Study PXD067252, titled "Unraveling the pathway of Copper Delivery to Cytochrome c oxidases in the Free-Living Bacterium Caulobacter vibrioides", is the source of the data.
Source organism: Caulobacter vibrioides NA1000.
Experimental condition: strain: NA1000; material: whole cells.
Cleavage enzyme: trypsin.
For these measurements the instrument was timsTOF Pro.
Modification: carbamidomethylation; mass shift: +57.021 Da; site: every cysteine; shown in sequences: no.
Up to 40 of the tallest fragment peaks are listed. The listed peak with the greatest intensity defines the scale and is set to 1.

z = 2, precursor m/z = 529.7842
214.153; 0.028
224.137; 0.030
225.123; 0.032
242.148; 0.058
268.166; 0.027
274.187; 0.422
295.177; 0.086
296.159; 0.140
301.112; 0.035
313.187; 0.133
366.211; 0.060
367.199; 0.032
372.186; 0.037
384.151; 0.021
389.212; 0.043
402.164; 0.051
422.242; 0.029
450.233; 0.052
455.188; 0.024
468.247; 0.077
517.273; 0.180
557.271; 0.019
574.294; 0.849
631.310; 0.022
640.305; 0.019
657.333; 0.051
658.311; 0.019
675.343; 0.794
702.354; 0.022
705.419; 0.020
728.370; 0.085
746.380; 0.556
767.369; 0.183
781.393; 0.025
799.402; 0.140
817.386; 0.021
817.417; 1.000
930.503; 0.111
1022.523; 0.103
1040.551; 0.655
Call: QLAATGGADVR, probability 99%
Mods: none | Molecular formula: C43H75N15O16 | Precursor mass error: +2.1 ppm | Source protein: Arginine biosynthesis bifunctional protein ArgJ (argJ, Q9A3Y4) | Location: 60-70 | Taxon: Caulobacter vibrioides
Peak identities:
214.15,a2
224.14,b2-H2O
225.12,b2-NH3
242.15,b2
274.19,y2
295.18,b3-H2O
296.16,b3-NH3
301.11,int. GGAD
313.19,b3
366.21,b4-H2O
367.20,b4-NH3
372.19,y3-NH3
389.21,y3
468.25,b5-NH3
517.27,y5
557.27,y6-NH3
574.29,y6
657.33,y7-H2O
658.31,y7-NH3
675.34,y7
728.37,y8-H2O
746.38,y8
767.37,b9-H2O
799.40,y9-H2O
817.42,y9
930.50,y10